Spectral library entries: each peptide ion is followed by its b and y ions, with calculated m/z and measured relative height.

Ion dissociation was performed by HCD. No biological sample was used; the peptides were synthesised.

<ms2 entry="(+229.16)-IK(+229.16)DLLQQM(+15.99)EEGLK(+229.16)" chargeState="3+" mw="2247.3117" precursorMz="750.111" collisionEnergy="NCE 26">
<mass_to_charge>1433.7871 1320.7031 1207.6190 1169.7659 1079.5604 1041.7073 953.5396 951.5018 937.0289 928.6232 880.4869 851.9761 815.5391 804.4664 787.4548 722.9335 675.4238 660.8552 649.4158 604.3131 585.3865 546.3813 540.2839 521.3572 489.3598 476.2546 464.8152 408.2732 376.2757 350.7597 343.2543</mass_to_charge>
<int>13 3 9 18 14 17 13 20 25 7 18 57 7 41 52 49 43 3 78 11 74 67 12 46 13 7 19 100 46 4 7</int>
<annotation>"y10" "y9" "y8" "b6" "y7" "b5" "y12++" "y6" "b12++" "b4" "b11++" "b10++" "b3" "y5" "b9++" "b8++" "y4" "y9++" "b7++" "y8++" "b6++" "y3" "y7++" "b5++" "y2" "y6++" "b4++" "b3++" "y1" "b2++" "b1"</annotation>
</ms2>

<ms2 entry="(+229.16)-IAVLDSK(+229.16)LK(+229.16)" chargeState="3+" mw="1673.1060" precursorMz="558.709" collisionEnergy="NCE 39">
<mass_to_charge>1161.7607 1048.6766 933.6497 828.5028 741.4708 666.4368 649.9260 630.9182 626.4438 593.3840 581.3840 524.8420 513.3598 489.3598 467.3285 423.8125 414.2914 376.2757 343.2543</mass_to_charge>
<int>2 3 2 2 30 38 5 12 6 7 13 9 18 10 100 2 23 17 28</int>
<annotation>"y6" "y5" "y4" "b6" "b5" "y8++" "b8++" "y7++" "b4" "b7++" "y6++" "y5++" "b3" "y2" "y4++" "y3++" "b2" "y1" "b1"</annotation>
</ms2>

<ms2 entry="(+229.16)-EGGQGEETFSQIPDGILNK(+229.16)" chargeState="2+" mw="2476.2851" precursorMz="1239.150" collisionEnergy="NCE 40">
<mass_to_charge>1761.8129 1704.7914 1492.7117 1460.8311 1379.6277 1313.7626 1251.5691 1164.5371 1098.6720 1017.4686 985.5880 916.4210 787.3784 773.5082 716.4868 658.3358 603.4027 601.3143 490.3187 473.2557 416.2343 376.2757 359.2128</mass_to_charge>
<int>2 5 16 3 54 5 32 29 12 41 100 52 46 77 6 21 48 34 51 15 16 54 36</int>
<annotation>"b15" "b14" "b12" "y11" "b11" "y10" "b10" "b9" "y8" "b8" "y7" "b7" "b6" "y5" "y4" "b5" "y3" "b4" "y2" "b3" "b2" "y1" "b1"</annotation>
</ms2>

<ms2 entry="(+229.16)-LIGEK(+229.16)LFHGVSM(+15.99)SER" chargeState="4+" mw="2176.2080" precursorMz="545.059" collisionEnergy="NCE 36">
<mass_to_charge>918.4098 781.3509 727.4502 724.3294 698.9395 668.3727 642.4024 630.4100 625.2610 596.3478 556.8758 547.3361 538.2290 518.3254 513.3598 500.3338 485.3026 466.2954 459.7085 456.3383 391.1936 343.2543 313.1341 304.1616 175.1190</mass_to_charge>
<int>4 20 5 4 7 2 4 100 16 1 68 4 2 7 4 54 35 19 7 5 5 6 1 2 15</int>
<annotation>"y8" "y7" "b9++" "y6" "b8++" "b14+++" "b4" "b7++" "y5" "b12+++" "b6++" "b11+++" "y4" "b10+++" "b3" "b5++" "b9+++" "b8+++" "y8++" "b2" "y3" "b1" "y5++" "y2" "y1"</annotation>
</ms2>

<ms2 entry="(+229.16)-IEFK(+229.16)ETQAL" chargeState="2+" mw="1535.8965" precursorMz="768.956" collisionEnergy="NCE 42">
<mass_to_charge>1194.6567 1065.6141 918.5458 703.4082 667.8896 619.3653 603.8604 553.3365 488.8152 472.2969 343.2543 203.1390 132.1019</mass_to_charge>
<int>16 14 14 9 45 37 36 51 16 100 67 3 8</int>
<annotation>"y8" "y7" "y6" "b8++" "b7++" "b3" "b6++" "b5++" "b4++" "b2" "b1" "y2" "y1"</annotation>
</ms2>

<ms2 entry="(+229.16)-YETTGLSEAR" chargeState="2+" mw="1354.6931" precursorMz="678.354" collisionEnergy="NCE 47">
<mass_to_charge>1110.5516 981.5090 963.4742 894.4770 834.4316 781.3929 733.3839 724.3715 632.3362 623.3238 575.3148 522.2761 462.2307 393.2336 375.1987 246.1561 175.1190</mass_to_charge>
<int>1 5 14 14 15 70 8 24 12 27 4 52 8 40 6 99 100</int>
<annotation>"b8" "b7" "y9" "b6" "y8" "b5" "y7" "b4" "y6" "b3" "y5" "b2" "y4" "b1" "y3" "y2" "y1"</annotation>
</ms2>

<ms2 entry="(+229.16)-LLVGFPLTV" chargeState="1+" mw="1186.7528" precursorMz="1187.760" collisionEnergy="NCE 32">
<mass_to_charge>1070.6812 969.6335 856.5494 759.4966 612.4282 576.3392 555.4067 456.3383 429.2708 343.2543 219.1339</mass_to_charge>
<int>14 14 6 89 100 4 61 87 17 60 4</int>
<annotation>"b8" "b7" "b6" "b5" "b4" "y5" "b3" "b2" "y4" "b1" "y2"</annotation>
</ms2>

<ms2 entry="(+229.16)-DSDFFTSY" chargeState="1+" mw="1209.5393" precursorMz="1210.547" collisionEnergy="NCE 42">
<mass_to_charge>841.3929 694.3245 547.2561 432.2292 345.1971 269.1132 182.0812</mass_to_charge>
<int>2 9 100 10 23 1 1</int>
<annotation>"b5" "b4" "b3" "b2" "b1" "y2" "y1"</annotation>
</ms2>

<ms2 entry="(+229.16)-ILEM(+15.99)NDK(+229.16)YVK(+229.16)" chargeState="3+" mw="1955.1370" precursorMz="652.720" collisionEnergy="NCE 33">
<mass_to_charge>961.4862 807.4523 790.9415 750.9103 741.4073 732.4163 686.3890 659.8757 638.4075 612.8713 585.3809 555.8498 498.3363 475.3441 456.3383 376.2757 343.2543</mass_to_charge>
<int>11 13 7 4 5 3 6 6 13 10 15 7 100 13 14 24 30</int>
<annotation>"b6" "y9++" "b9++" "y8++" "b8++" "b4" "y7++" "b7++" "y3" "y6++" "b3" "y5++" "y4++" "y2" "b2" "y1" "b1"</annotation>
</ms2>

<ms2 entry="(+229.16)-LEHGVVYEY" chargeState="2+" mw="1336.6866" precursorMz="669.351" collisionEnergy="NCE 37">
<mass_to_charge>864.5141 765.4457 666.3773 609.3558 514.2924 472.2969 432.7607 383.2265 343.2543 333.6923 182.0812</mass_to_charge>
<int>7 19 32 9 1 19 12 41 4 100 4</int>
<annotation>"b6" "b5" "b4" "b3" "b7++" "b2" "b6++" "b5++" "b1" "b4++" "y1"</annotation>
</ms2>

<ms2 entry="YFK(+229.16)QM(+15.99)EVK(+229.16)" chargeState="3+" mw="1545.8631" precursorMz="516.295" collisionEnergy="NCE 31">
<mass_to_charge>879.4807 796.4555 751.4221 692.4072 668.3969 618.8729 604.3867 536.7704 475.3441 472.2491 440.2440 398.7314 376.2757 376.2147 334.7021 311.1390</mass_to_charge>
<int>4 16 21 7 41 66 83 8 74 9 20 11 100 10 14 13</int>
<annotation>"y5" "b4" "y4" "y7++" "b3" "y6++" "y3" "b6++" "y2" "b5++" "y5++" "b4++" "y1" "y4++" "b3++" "b2"</annotation>
</ms2>

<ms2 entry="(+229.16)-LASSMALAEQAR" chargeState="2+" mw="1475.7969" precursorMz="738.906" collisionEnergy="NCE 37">
<mass_to_charge>1231.6554 1134.5571 1103.5968 1063.5200 976.4880 974.5542 903.5171 889.4560 790.4330 758.4155 719.3959 687.3784 588.3555 574.2944 503.2572 501.3234 414.2914 374.2146 343.2543 246.1561 175.1190</mass_to_charge>
<int>8 100 30 50 27 36 51 18 98 20 43 13 29 12 10 24 39 45 71 8 62</int>
<annotation>"b10" "y11" "b9" "y10" "y9" "b8" "b7" "y8" "b6" "y7" "b5" "y6" "b4" "y5" "y4" "b3" "b2" "y3" "b1" "y2" "y1"</annotation>
</ms2>